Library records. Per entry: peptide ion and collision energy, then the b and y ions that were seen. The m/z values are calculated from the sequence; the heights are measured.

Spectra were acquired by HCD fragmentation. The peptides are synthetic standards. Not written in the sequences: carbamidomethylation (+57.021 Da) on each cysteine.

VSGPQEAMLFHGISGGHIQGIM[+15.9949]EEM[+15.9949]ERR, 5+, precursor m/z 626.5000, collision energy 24
166.114 12 y2++
175.119 3 y1+
187.108 57 b2+
244.129 6 b3+
304.153 3 y4++
368.674 5 y5++
469.241 3 b5+
569.275 12 b17+++
591.766 9 y9++
599.290 9 b11++
607.298 78 y4+
625.633 5 y16+++
644.640 21 y17+++
655.795 13 y10++
669.320 6 b7+
684.342 4 b13++
690.327 32 y18+++
706.358 19 b21+++
712.337 11 y11++
727.858 9 b14++
736.341 100 y5+
739.349 10 y19+++
756.369 11 b15++
777.044 14 y20+++
820.724 12 y21+++
844.403 18 y22+++
881.404 8 y15++
887.417 18 y23+++
930.104 9 y24+++

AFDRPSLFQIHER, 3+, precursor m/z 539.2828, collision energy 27
175.119 13 y1+
219.113 10 b2+
221.114 21 y3++
245.624 1 b4++
277.656 18 y4++
304.162 19 y2+
334.140 2 b3+
337.666 2 b6++
341.685 12 y5++
394.208 12 b7++
415.219 30 y6++
441.220 100 y3+
467.743 23 b8++
471.761 2 y7++
490.241 8 b4+
531.772 40 b9++
554.305 96 y4+
563.804 9 y9++
588.314 6 b10++
641.854 8 y10++
656.844 9 b11++
674.326 20 b6+
682.363 65 y5+
699.368 62 y11++
721.365 7 b12++
772.902 27 y12++
787.410 84 b7+
829.432 19 y6+
934.478 36 b8+
942.516 1 y7+
1029.548 1 y8+
1062.537 30 b9+
1126.600 1 y9+
1175.621 8 b10+

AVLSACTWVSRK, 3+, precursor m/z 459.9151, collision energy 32
147.113 100 y1+
171.113 42 b2+
390.246 26 y3+
468.740 29 y7++
489.314 38 y4+
504.258 30 y8++
547.774 70 y9++
604.316 49 y10++
675.394 46 y5+
776.441 54 y6+
936.472 28 y7+
1007.509 21 y8+
1094.541 14 y9+

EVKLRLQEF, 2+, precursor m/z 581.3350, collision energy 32
166.086 47 y1+
229.118 9 b2+
295.129 7 y2+
357.213 2 b3+
370.245 5 b6++
423.187 2 y3+
434.274 13 b7++
467.279 73 y7++
470.297 5 b4+
498.795 27 b8++
516.814 25 y8++
536.271 1 y4+
626.398 9 b5+
692.373 52 y5+
739.482 6 b6+
805.457 100 y6+
867.541 18 b7+
933.552 98 y7+
996.584 12 b8+
1032.620 3 y8+

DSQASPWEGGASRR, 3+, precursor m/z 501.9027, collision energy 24
175.119 1 y1+
203.066 7 b2+
302.170 2 y6++
331.125 5 b3+
366.691 1 y7++
402.162 6 b4+
459.731 2 y8++
489.194 2 b5+
508.257 43 y9++
551.773 62 y10++
587.292 100 y11++
651.321 33 y12++
694.837 1 y13++

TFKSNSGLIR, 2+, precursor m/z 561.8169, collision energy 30
175.119 11 y1+
249.123 11 b2+
288.203 1 y2+
377.218 1 b3+
437.759 76 y8++
458.309 4 y4+
464.250 7 b4+
511.293 20 y9++
545.341 8 y5+
659.383 19 y6+
746.416 100 y7+
874.510 49 y8+
948.515 1 b9+

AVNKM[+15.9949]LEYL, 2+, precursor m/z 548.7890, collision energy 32
132.102 80 y1+
171.113 43 b2+
280.647 3 b5++
285.156 10 b3+
295.165 100 y2+
337.189 3 b6++
401.710 5 b7++
413.251 16 b4+
560.286 24 b5+
673.370 35 b6+
684.327 3 y5+
802.413 81 b7+
812.422 8 y6+
926.465 27 y7+
965.476 17 b8+

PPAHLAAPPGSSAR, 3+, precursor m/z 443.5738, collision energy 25
175.119 1 y1+
195.113 1 b2+
202.108 1 b4++
246.156 1 y2+
258.650 9 b5++
266.150 1 b3+
287.651 12 y6++
294.169 22 b6++
329.687 27 b7++
333.188 1 y3+
336.177 100 y7++
371.696 2 y8++
378.214 9 b8++
403.209 11 b4+
420.220 2 y4+
426.740 1 b9++
477.242 13 y5+
516.293 4 b5+
574.294 78 y6+
587.330 12 b6+
616.331 3 y13++
658.367 69 b7+
671.347 24 y7+
742.384 5 y8+
755.420 1 b8+
813.421 2 y9+
909.494 1 b10+

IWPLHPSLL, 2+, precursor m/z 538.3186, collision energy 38
132.102 32 y1+
245.186 30 y2+
300.171 33 b2+
429.271 70 y4+
566.330 32 y5+
776.466 100 y7+

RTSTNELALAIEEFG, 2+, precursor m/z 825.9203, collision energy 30
223.108 61 y2+
352.150 8 y3+
401.706 13 b7++
437.225 57 b8++
481.193 5 y4+
493.767 78 b9++
529.285 86 b10++
585.828 18 b11++
594.277 4 y5+
650.349 5 b12++
689.321 16 b6+
802.405 22 b7+
873.442 76 b8+
986.527 65 b9+
1057.564 100 b10+
1170.648 41 b11+
1299.690 26 b12+
1428.733 29 b13+

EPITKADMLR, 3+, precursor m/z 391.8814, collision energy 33
175.119 20 y1+
210.125 1 y3++
227.103 1 b2+
288.203 13 y2+
367.205 24 y6++
378.200 1 b7++
417.729 26 y7++
419.243 37 y3+
474.271 7 y8++
522.797 1 y9++
534.270 30 y4+
605.308 100 y5+
733.403 17 y6+
834.450 10 y7+
886.434 1 b8+